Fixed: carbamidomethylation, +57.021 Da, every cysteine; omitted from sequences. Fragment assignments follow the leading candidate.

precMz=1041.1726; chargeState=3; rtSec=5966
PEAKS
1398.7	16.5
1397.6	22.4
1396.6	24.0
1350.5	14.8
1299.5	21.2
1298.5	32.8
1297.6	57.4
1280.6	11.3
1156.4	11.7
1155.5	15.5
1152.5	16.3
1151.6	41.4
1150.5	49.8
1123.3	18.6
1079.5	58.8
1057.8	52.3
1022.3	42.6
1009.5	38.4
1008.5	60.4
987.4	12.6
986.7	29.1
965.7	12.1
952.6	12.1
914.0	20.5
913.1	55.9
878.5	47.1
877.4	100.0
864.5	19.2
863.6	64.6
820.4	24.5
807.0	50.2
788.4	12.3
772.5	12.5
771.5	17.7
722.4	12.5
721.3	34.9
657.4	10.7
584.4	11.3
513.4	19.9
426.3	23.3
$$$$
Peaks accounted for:
| m/z | ion |
|---|---|
| 721.3 | y6 |
| 820.4 | y7 +V |
| 877.4 | y8 +G |
| 1008.5 | y9 +M |
| 1079.5 | y10 +A |
| 1150.5 | y11 +A |
| 1297.6 | y12 +F |
| 1396.6 | y13 +V |
| 657.4 | b6 |
| 1280.6 | b11 |
| 771.5 | b13^2 +NF |
| 807.0 | b14^2 +A |
| 863.6 | b15^2 +I |
| 913.1 | b16^2 +V |
| 986.7 | b17^2 +F |
| 1022.3 | b18^2 +A |
| 1057.8 | b19^2 +A |
| 1123.3 | b20^2 +M |
| 722.4 | y6 iso1 |
| 878.5 | y8 iso1 |
| 1009.5 | y9 iso1 |
| 1298.5 | y12 iso1 |
| 1397.6 | y13 iso1 |
ID: KSKDVVDYSEENFAIVFAAMGVNMETAR
Match probability: 0.99
Modifications: none; Chemical formula: C136H213N35O45S2; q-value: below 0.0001; Source protein: V-type proton ATPase subunit B, brain isoform (Atp6v1b2, P62814); Position in protein: 215-242; Species: Mus musculus; Precursor neutral mass: 3120.496 Da

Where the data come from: The sample under study is from Mus musculus. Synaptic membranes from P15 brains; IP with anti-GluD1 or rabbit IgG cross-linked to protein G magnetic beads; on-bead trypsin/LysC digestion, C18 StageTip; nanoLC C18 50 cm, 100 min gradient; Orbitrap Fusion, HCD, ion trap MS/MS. The sample: strain: Swiss; material: brain synaptic membrane fraction; time: postnatal day 15; extract: immunoprecipitation, on-bead tryptic digest. Digestion: trypsin. The measurements used Orbitrap Fusion Lumos as the mass spectrometer and HCD for fragmentation. Fragment m/z values are accurate only to about 0.5.